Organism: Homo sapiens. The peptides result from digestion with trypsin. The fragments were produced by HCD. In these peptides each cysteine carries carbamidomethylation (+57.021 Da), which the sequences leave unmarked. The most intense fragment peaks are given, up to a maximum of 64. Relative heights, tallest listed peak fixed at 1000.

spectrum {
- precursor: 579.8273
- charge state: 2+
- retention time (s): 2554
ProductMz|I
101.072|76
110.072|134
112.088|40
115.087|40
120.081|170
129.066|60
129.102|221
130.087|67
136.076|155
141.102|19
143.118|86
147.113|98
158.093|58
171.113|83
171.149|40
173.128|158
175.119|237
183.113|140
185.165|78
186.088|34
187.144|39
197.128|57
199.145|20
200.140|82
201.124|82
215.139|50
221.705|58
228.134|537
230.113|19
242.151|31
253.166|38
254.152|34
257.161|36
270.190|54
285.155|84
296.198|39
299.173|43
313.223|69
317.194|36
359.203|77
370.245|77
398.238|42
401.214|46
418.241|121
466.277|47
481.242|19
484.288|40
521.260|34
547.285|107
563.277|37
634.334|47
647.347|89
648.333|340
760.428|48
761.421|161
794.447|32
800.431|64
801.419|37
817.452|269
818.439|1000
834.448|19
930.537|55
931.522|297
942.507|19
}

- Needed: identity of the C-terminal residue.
  It is arginine (R).

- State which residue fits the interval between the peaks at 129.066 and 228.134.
  The step is 99.068; valine (V) has residue mass 99.068 and matches it.

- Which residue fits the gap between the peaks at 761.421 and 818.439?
  For a gap of 57.018, the match is glycine (G), with residue mass 57.021.

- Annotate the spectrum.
  - y1+, 175.119
- y3+, 317.194
- y4+, 418.241
- y5+, 547.285
- y6+, 648.333
- y7+, 761.421
- y8+, 818.439
- y9+, 931.522
- b2+, 129.066
- b3+, 228.134
- b5+, 398.238
- y1-NH3+, 158.093
- y4-NH3+, 401.214
- y8-H2O+, 800.431
- y8-NH3+, 801.419
- a2+, 101.072
- a3+, 200.140
- a5+, 370.245
- internal IG-CO, 143.118
- internal IG, 171.113
- internal LT-CO, 187.144
- internal LT-H2O, 197.128
- internal LT, 215.139
- Imm-R-NH3, 112.088

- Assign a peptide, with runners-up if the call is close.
  AGVIGLTQ(deam)TAAR (confidence 99%)

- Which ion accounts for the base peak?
  m/z 818.439 is labelled y8+, which refers to the last 8 residues (GLTQTAAR), charge 1+.

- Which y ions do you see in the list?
  y1, y3, y4, y5, y6, y7, y8 and y9.

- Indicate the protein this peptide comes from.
  (3R)-3-hydroxyacyl-CoA dehydrogenase (HSD17B8, Q92506), residues 174 to 185.